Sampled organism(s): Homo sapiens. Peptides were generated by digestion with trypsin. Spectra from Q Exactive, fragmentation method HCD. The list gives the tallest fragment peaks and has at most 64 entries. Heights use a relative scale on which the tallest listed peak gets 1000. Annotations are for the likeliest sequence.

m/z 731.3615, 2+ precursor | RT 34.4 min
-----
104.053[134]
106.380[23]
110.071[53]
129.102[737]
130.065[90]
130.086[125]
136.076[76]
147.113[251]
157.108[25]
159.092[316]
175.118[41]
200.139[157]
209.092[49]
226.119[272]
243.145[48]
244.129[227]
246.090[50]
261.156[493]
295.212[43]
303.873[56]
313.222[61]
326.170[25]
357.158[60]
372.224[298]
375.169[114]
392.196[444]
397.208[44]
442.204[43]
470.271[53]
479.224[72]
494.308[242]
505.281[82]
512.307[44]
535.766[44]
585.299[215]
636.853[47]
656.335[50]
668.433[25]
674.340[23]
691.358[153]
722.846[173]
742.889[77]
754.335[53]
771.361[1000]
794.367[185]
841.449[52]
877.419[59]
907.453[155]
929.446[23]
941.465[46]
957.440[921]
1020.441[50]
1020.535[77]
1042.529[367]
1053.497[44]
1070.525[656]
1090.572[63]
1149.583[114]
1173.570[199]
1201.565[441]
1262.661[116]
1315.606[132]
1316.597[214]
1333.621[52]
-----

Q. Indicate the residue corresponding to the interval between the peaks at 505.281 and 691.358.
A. Subtraction gives 186.077, which matches the residue mass of tryptophan (W) (186.079).

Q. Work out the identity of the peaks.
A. 147.11: y1 | 261.16: y2 | 392.20: y3 | 505.28: y4 | 691.36: y5 | 877.42: y7 | 470.27: b4 | 585.30: b5 | 656.34: b6 | 771.36: b7 | 957.44: b8 | 479.22: b8^2 | 1070.53: b9 | 535.77: b9^2 | 1201.57: b10 | 1315.61: b11 | 129.10: y1-H2O | 130.09: y1-NH3 | 243.15: y2-H2O | 244.13: y2-NH3 | 375.17: y3-NH3 | 754.34: b7-NH3 | 1053.50: b9-NH3 | 929.45: a8 | 1042.53: a9 | 1173.57: a10 | 722.85: precursor-NH3^2 | 246.09: int(MN) | 104.05: M immonium | 159.09: W immonium

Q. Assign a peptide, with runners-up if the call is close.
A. RAIEDADWIMNK (confidence 0.99)
Likely interfering peptide: AKIELLGSYDPQK (2+), giving 200.14: b2 | 313.22: b3 | 372.22: y3 | 668.43: b6 | 794.37: y7 | 907.45: y8 | 1020.54: y9 | 1090.57: b10 | 1149.58: y10 | 1262.66: y11